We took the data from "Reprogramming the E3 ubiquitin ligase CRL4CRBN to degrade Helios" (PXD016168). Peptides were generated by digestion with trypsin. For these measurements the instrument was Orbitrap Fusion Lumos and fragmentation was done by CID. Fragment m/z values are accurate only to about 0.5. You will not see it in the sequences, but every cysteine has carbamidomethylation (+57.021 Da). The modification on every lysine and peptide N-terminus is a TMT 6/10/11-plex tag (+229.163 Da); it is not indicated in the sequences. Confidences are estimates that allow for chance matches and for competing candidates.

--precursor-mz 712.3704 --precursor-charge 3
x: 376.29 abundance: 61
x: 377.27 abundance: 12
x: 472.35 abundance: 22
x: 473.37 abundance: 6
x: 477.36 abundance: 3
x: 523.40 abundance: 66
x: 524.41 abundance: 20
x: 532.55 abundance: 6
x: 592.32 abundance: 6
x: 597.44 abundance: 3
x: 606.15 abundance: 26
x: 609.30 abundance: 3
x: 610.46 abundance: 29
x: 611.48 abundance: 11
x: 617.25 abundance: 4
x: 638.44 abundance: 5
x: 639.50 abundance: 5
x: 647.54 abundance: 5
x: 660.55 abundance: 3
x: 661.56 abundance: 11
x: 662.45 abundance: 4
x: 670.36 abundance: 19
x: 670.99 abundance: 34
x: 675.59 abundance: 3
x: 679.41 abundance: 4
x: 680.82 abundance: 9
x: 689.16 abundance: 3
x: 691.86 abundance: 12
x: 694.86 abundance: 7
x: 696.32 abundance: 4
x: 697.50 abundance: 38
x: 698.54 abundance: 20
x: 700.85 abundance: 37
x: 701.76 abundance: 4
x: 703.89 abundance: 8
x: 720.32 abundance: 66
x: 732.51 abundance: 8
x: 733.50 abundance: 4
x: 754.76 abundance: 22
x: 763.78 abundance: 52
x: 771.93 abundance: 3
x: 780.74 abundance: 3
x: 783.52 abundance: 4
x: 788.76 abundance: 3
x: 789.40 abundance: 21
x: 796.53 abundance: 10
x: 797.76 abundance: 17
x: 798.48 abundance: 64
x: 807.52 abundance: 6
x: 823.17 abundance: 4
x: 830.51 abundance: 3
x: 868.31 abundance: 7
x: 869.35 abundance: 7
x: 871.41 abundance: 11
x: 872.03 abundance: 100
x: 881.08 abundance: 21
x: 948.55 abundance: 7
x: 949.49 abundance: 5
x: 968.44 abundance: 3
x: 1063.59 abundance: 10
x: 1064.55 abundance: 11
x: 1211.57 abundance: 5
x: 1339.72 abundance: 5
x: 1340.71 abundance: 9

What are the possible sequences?
1. EIPYSEDFEVSSFK | 0.99

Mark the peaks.
376.29 y1+, 523.40 y2+, 610.46 y3+, 697.50 y4+, 796.53 y5+, 472.35 b2+, 732.51 b4+, 948.55 b6+, 1063.59 b7+, 532.55 b7++, 606.15 b8++, 1339.72 b9+, 670.36 b9++, 720.32 b10++, 763.78 b11++, 592.32 y3-H2O+, 679.41 y4-H2O+, 661.56 b9-H2O++, 871.41 b13-H2O++, 377.27 y1+ isotope, 473.37 b2+ isotope, 524.41 y2+ isotope, 611.48 y3+ isotope, 698.54 y4+ isotope, 733.50 b4+ isotope, 949.49 b6+ isotope